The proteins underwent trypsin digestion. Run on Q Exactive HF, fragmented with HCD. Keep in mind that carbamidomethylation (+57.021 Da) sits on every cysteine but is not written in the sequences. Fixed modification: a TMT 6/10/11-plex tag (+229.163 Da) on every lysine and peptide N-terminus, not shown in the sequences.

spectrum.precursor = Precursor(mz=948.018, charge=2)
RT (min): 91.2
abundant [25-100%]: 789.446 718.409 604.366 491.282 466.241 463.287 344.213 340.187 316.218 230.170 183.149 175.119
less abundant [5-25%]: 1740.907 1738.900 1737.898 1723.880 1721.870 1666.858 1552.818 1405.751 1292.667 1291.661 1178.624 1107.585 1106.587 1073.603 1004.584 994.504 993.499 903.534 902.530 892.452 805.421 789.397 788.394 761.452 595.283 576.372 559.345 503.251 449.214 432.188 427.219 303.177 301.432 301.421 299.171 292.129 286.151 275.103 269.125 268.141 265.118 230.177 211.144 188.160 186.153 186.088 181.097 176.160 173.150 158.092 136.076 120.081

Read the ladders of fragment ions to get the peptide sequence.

Precursor at m/z 948.018 and 2+, hence neutral mass 1894.021 Da.

The y series goes from the C-terminus, and its starting value is water plus a proton (19.018):
y1 175.119: +156.101 = R
y2 303.177: +128.058 = Q
y3 466.241: +163.064 = Y
y4 595.283: +129.042 = E
y6 805.421: +210.138 = possibly L/I + P
y7 892.452: +87.031 = S
y8 993.499: +101.047 = T
y9 1106.587: +113.088 = L/I
y11 1291.661: +185.074 = possibly A + N, or G + Q
From the last y ion to the intact peptide (MH+): 603.37 = a gap, not read here

b ions, from the N-terminus, starting at a proton (1.007):
b1 344.213: +343.206 = N with the terminal +229.16
b2 491.282: +147.069 = F
b3 604.366: +113.084 = L/I
b4 718.409: +114.043 = N
b5 789.446: +71.037 = A
b6 902.530: +113.084 = L/I

Reading, N- to C-terminus: NFLNALTS(210.138 Da)EYQR (unresolved stretches are given as masses). Read L as L or I.

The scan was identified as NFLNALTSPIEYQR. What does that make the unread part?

210.138 Da is PI, whose residues add up to 210.137.
The whole peptide comes to 1894.015 Da, against 1894.021 measured.

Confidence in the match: 0.99
Fragment annotation: 120.08 -> imm(F); 136.08 -> imm(Y); 158.09 -> y1-NH3; 175.12 -> y1; 183.15 -> PI-CO internal; 186.09 -> NA internal; 211.14 -> PI internal; 230.17 -> cleaved tag; 286.15 -> y2-NH3; 292.13 -> YQ internal; 299.17 -> LNA internal; 303.18 -> y2; 316.22 -> a1; 340.19 -> PIE internal; 344.21 -> b1; 427.22 -> SPIE internal; 449.21 -> y3-NH3; 463.29 -> a2; 466.24 -> y3; 491.28 -> b2; 503.25 -> PIEY internal; 576.37 -> a3; 595.28 -> y4; 604.37 -> b3; 718.41 -> b4; 761.45 -> a5; 788.39 -> y6-NH3; 789.45 -> b5; 805.42 -> y6; 892.45 -> y7; 902.53 -> b6; 903.53 -> b6+i; 993.50 -> y8; 1106.59 -> y9; 1291.66 -> y11